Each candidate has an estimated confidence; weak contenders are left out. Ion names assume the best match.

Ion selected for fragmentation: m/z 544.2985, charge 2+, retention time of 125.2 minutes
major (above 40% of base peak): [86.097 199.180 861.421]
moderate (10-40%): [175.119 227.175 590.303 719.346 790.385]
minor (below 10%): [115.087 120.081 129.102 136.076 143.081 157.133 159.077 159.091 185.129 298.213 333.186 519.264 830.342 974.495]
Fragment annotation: y(1) 175.119; y(3) 333.186; y(4) 519.264; y(5) 590.303; y(6) 719.346; y(7) 790.385; y(8) 861.421; y(9) 974.495; b(2) 227.175; b(3) 298.213; a(2) 199.180; int. AA-CO 115.087; int. AA 143.081; int. LA-CO 157.133; int. SA 159.077; int. LA 185.129; imm L/I 86.097; imm W 159.091
Peptide candidates:
#1 LLAAEAWSAR [firm, 99%]
Mods: none; Formula: C49H78N14O14; Error: +0.2 ppm; Backbone bonds with an ion: 8 of 9; Protein: Glutamate synthase [NADPH] large chain (gltB, Q88CV4); Protein positions: 765-774; Organism: Pseudomonas putida; Neutral mass: 1086.582 Da; Residues whose order the peaks leave open: S8-A9

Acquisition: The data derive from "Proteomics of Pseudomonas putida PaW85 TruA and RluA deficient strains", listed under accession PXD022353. Sample from Pseudomonas putida KT2440. Recorded for this sample: strain: PaW85 (KT2440 isogenic); material: whole cells; genotype: truA deletion; medium: M9 glucose + casamino acids; time: mid-log phase. Cleaved with trypsin. Which instrument? LTQ Orbitrap XL.